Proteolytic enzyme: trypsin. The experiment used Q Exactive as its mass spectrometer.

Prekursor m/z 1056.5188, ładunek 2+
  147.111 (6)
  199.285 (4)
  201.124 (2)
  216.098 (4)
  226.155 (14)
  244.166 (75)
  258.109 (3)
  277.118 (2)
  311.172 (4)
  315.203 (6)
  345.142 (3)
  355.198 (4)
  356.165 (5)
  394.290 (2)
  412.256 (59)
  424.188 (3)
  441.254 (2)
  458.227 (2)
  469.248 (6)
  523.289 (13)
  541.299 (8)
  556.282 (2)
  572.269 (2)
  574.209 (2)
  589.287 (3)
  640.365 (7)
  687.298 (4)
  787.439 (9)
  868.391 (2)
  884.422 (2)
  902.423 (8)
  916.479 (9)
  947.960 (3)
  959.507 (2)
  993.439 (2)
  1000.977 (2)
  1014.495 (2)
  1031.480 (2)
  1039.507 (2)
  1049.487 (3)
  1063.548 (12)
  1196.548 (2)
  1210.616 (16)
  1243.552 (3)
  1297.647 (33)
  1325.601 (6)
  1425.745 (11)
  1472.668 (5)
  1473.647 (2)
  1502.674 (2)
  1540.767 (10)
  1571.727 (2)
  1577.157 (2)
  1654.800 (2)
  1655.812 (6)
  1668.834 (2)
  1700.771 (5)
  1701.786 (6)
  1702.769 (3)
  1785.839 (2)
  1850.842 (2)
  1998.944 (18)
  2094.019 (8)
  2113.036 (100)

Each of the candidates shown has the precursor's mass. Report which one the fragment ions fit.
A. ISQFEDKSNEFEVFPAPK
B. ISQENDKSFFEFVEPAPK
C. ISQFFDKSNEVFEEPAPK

Final answer: B, ISQENDKSFFEFVEPAPK. Matched fragment ions of the b and y series: 12 for A, 26 for B and 11 for C.

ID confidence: confident
Fragment ions:
m/z 147.111: y1
m/z 201.124: b2
m/z 216.098: SQ internal
m/z 226.155: y2-H2O
m/z 244.166: y2
m/z 258.109: QE internal
m/z 277.118: FE internal
m/z 311.172: b3-H2O
m/z 315.203: y3
m/z 345.142: SQE internal
m/z 412.256: y4
m/z 424.188: FFE internal
m/z 458.227: b4
m/z 523.289: y5-H2O
m/z 541.299: y5
m/z 572.269: b5
m/z 640.365: y6
m/z 687.298: b6
m/z 787.439: y7
m/z 902.423: b8
m/z 916.479: y8
m/z 1031.480: b9-H2O
m/z 1049.487: b9
m/z 1063.548: y9
m/z 1196.548: b10
m/z 1210.616: y10
m/z 1297.647: y11
m/z 1325.601: b11
m/z 1425.745: y12
m/z 1472.668: b12
m/z 1540.767: y13
m/z 1571.727: b13
m/z 1654.800: y14
m/z 1700.771: b14
m/z 1701.786: b14 iso1
m/z 1998.944: y17